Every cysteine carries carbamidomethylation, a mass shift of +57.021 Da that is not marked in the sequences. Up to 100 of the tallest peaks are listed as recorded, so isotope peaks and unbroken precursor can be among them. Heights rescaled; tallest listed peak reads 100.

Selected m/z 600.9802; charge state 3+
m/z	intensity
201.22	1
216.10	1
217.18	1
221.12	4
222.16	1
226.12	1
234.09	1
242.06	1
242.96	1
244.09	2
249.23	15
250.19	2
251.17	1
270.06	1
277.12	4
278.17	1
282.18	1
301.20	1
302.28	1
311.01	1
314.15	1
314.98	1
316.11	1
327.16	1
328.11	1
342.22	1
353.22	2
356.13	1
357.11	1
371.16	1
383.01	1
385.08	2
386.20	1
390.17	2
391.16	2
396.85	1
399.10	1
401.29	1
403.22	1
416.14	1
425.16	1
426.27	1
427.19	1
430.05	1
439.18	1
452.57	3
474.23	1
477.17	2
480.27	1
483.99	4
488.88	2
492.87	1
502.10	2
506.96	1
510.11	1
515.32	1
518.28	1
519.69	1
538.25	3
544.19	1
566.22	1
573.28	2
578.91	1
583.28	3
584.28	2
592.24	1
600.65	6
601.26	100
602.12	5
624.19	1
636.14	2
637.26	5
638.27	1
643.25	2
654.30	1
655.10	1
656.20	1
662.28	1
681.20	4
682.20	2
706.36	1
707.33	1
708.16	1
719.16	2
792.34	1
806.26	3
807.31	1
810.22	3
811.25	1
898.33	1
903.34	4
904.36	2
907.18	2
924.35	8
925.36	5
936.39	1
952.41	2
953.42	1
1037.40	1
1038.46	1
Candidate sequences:
  KPNVVVCTPSGSTAVER (very high)
Molecular formula: C75H129N23O26S
Taxon: Bacillus subtilis
Fragment ions:
mz,ion
226.12,b2
385.08,y3-H2O
399.10,b7²⁺
403.22,y3
439.18,b4
452.57,y9²⁺
474.23,y4
538.25,b5
637.26,b6
638.27,b6 M+1
662.28,y6
719.16,y7
806.26,y8
807.31,y8 M+1
898.33,b8
903.34,y9
904.36,y9 M+1

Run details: Material from Bacillus subtilis subsp. subtilis NCIB 3610 = ATCC 6051 = DSM 10 was analysed. Recorded for this sample: strain: NCIB 3610; material: pellicle biofilm cells; time: 32 h. Proteins were subjected to digestion with trypsin. The experiment used HCD for fragmentation. Fragment tolerance: 0.5 m/z.